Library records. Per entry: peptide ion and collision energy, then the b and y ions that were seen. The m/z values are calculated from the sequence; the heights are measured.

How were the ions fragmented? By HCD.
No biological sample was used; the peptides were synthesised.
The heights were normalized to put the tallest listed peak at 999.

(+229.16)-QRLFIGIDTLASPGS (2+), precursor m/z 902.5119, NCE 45
106.050 = 20 y1+;
163.071 = 20 y2+;
260.124 = 539 y3+;
347.156 = 60 y4+;
358.229 = 110 b1+;
514.330 = 120 b2+;
529.340 = 80 b7++;
586.853 = 999 b8++;
627.414 = 30 b3+;
637.377 = 150 b9++;
693.919 = 10 b10++;
774.482 = 70 b4+;
887.566 = 20 b5+;
944.588 = 100 b6+;
1057.672 = 20 b7+;
1172.699 = 270 b8+;
1273.747 = 10 b9+

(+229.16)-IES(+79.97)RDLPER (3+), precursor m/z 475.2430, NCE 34
175.119 = 999 y1+;
201.111 = 90 y3++;
304.162 = 30 y2+;
343.254 = 110 b1+;
393.217 = 130 y6++;
401.214 = 569 y3+;
472.297 = 170 b2+;
514.298 = 360 y4+;
629.325 = 140 y5+

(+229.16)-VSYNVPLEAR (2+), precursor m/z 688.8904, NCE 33
175.119 = 400 y1+;
246.156 = 999 y2+;
329.239 = 400 b1+;
416.271 = 200 b2+;
579.334 = 100 b3+;
585.336 = 200 y5+;
684.404 = 200 y6+;
693.377 = 500 b4+;
792.445 = 599 b5+;
1048.542 = 400 y9+;
1131.625 = 200 b8+

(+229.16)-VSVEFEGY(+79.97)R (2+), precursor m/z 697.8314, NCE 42
175.119 = 789 y1+;
329.239 = 699 b1+;
416.271 = 689 b2+;
418.149 = 70 y2+;
475.170 = 879 y3+;
515.339 = 370 b3+;
604.213 = 80 y4+;
644.382 = 999 b4+;
751.281 = 410 y5+;
791.450 = 310 b5+;
880.324 = 110 y6+;
920.493 = 190 b6+;
977.514 = 130 b7+;
979.392 = 100 y7+;
1066.424 = 390 y8+;
1220.544 = 130 b8+